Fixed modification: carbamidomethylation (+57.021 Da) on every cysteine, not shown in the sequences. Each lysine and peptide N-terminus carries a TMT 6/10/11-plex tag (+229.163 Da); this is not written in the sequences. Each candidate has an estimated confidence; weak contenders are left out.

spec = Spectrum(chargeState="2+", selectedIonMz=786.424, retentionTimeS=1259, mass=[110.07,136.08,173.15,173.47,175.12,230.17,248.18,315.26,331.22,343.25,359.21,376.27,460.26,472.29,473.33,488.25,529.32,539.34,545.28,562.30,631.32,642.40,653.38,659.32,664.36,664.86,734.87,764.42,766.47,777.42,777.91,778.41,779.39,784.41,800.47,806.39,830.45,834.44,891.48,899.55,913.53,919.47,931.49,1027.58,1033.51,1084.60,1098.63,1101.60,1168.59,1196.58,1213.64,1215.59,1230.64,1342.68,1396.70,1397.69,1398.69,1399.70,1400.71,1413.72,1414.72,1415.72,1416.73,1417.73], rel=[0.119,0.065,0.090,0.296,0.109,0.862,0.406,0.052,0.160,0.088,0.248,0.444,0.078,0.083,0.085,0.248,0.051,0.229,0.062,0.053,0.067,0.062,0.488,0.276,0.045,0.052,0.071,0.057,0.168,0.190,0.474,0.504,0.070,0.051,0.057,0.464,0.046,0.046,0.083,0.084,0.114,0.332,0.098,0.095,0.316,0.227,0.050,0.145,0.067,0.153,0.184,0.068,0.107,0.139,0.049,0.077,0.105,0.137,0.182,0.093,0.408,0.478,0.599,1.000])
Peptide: EEGNFINYK
ID confidence: confident
Also possible: n/a
Modifications: only the fixed ones
Intensity explained: 53%
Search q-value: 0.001
Protein: Aconitate hydratase, mitochondrial (CTHT_0048840, G0SB45)
Protein's organism: Chaetomium thermophilum
Neutral mass: 1570.833 Da
Order taken from the database: none
Fragment ions: 376.27 [y(1) +K]; 539.34 [y(2) +Y]; 653.38 [y(3) +N]; 766.47 [y(4) +I]; 913.53 [y(5) +F]; 1027.58 [y(6) +N]; 1084.60 [y(7) +G]; 1213.64 [y(8) +E]; 359.21 [b(1) +E]; 488.25 [b(2) +E]; 545.28 [b(3) +G]; 659.32 [b(4) +N]; 806.39 [b(5) +F]; 919.47 [b(6) +I]; 1033.51 [b(7) +N]; 1196.58 [b(8) +Y]; 331.22 [a(1)]; 460.26 [a(2)]; 631.32 [a(4)]; 891.48 [a(6)]; 1168.59 [a(8)]; 777.42 [p-H2O++]; 777.91 [p-NH3++]; 136.08 [imm(Y)]; 230.17 [whole tag]; 778.41 [p-NH3++ M+1]

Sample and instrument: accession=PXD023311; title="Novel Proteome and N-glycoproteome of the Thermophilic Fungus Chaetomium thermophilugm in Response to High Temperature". The sample was sourced from Thermochaetoides thermophila. Conditions of this sample: strain: CGMCC 3.17990; material: mycelium; medium: CCM medium; time: 3 days growth; temperature: 30, 50 and 55 °C mixed in one TMT set; fraction: 14. Proteins were proteolysed with trypsin. Instrument used: Q Exactive Plus. Fragmentation used: HCD.